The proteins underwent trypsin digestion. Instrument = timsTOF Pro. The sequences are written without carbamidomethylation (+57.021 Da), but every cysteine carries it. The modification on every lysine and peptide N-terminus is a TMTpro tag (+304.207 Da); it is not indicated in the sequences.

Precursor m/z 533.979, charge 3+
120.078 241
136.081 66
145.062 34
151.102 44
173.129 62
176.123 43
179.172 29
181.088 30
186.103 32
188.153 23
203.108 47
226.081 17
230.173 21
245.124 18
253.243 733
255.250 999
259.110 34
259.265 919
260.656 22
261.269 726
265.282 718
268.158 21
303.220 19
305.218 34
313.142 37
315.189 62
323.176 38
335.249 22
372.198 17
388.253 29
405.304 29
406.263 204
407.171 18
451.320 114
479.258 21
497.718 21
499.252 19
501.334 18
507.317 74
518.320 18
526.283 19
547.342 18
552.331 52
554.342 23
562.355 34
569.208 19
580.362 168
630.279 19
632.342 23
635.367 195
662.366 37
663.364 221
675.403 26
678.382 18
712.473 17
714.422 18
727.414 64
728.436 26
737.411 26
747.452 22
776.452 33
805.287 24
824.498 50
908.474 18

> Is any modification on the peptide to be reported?
Modifications to report: none.

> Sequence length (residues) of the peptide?
It contains 8 residues.

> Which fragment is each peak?
y1 +K (451.320), y2 +E (580.362), b1 +T (406.263), b3 +EQ (663.364), b4 +L (776.452), y2-H2O (562.355), a2 (507.317), a3 (635.367)

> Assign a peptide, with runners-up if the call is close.
TEQLPFEK
Estimated probability: 99%